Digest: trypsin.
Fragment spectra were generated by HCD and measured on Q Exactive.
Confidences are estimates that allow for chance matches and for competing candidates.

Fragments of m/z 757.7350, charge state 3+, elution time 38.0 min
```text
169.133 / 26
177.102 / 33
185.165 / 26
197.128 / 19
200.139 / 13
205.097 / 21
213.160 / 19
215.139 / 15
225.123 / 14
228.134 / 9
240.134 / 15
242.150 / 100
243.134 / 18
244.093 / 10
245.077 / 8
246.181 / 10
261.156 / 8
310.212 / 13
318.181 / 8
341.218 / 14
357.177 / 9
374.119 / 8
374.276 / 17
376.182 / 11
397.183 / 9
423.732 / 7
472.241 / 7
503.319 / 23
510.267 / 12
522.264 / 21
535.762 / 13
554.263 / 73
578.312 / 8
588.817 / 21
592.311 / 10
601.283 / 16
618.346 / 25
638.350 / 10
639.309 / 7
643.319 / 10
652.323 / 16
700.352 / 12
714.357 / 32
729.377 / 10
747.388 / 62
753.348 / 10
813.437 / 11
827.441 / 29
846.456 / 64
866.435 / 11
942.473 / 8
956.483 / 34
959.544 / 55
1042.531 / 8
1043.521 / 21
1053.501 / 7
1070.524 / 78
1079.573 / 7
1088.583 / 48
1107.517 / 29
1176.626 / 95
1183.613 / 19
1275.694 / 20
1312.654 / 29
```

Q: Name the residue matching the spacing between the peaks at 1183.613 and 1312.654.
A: Observed difference: 129.041. Matching residue: glutamate (E). Residue mass: 129.043.

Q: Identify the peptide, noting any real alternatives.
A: GFITSHAIENIELVEDEKVK (confidence 99%)

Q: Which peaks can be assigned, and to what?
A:
m/z 177.10: a2
m/z 185.17: internal LV-CO
m/z 197.13: internal IT-H2O
m/z 200.14: internal NI-CO
m/z 205.10: b2
m/z 213.16: internal LV
m/z 215.14: internal IT
m/z 225.12: internal IE-H2O
m/z 228.13: internal NI
m/z 243.13: internal IE
m/z 244.09: internal EN
m/z 245.08: internal ED
m/z 246.18: y2
m/z 318.18: b3
m/z 357.18: internal IEN
m/z 374.12: internal EDE
m/z 374.28: y3
m/z 397.18: internal TSHA
m/z 423.73: y7 2+
m/z 472.24: internal DEKV
m/z 503.32: y4
m/z 535.76: b10 2+
m/z 592.31: b11 2+
m/z 618.35: y5
m/z 643.32: b6
m/z 714.36: b7
m/z 729.38: y6-H2O
m/z 747.39: y6
m/z 827.44: b8
m/z 846.46: y7
m/z 956.48: b9
m/z 959.54: y8
m/z 1042.53: a10
m/z 1053.50: b10-NH3
m/z 1070.52: b10
m/z 1088.58: y9
m/z 1183.61: b11
m/z 1312.65: b12

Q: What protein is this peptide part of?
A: Pyruvate flavodoxin/ferredoxin oxidoreductase domain protein (Cthe_2392, A3DI15, Acetivibrio thermocellus), residues 169 to 188.

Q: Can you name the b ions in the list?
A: b2, b3, b6, b7, b8, b9, b10, b11 and b12.